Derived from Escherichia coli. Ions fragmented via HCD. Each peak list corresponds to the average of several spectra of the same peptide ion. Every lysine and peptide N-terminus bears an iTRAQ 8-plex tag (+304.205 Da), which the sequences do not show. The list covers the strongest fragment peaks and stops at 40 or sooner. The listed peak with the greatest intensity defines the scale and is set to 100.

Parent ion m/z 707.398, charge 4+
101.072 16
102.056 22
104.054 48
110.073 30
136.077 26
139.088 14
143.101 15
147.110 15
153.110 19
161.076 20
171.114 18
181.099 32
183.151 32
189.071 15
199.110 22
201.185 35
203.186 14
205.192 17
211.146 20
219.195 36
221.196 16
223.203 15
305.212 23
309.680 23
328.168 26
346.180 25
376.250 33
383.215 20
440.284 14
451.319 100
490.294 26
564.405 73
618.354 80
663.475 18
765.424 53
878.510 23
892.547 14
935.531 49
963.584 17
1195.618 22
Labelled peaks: 451.319 is y1 +K | 564.405 is y2 +I | 663.475 is y3 +V | 892.547 is y5 +ND | 963.584 is y6 +A | 376.250 is b1 +A | 490.294 is b2 +N | 618.354 is b3 +Q | 765.424 is b4 +F | 878.510 is b5 +L | 935.531 is b6 +G | 1195.618 is b8 +ME | 161.076 is internal GM-28 | 171.114 is internal LG | 181.099 is internal PT-18 | 183.151 is internal PL-28 | 189.071 is internal GM | 199.110 is internal PT | 211.146 is internal PL | 328.168 is internal PTF-18 | 346.180 is internal PTF | 101.072 is imm(Q) | 102.056 is imm(E) | 104.054 is imm(M) | 305.212 is tag ion
Ranking:
* ANQFLGMEPLPTFIANDVIK 99%
Modified residues: only the fixed ones | Formula: C116[13C]14H208N30[15N]2O35S | Matched intensity: 73% | Protein: NADPH:quinone oxidoreductase MdaB (mdaB, P0AEY5) | Protein positions: 154-173 | Taxon: Escherichia coli | Order not fixed by the main ion series: M7-E8, P9-I14, N16-D17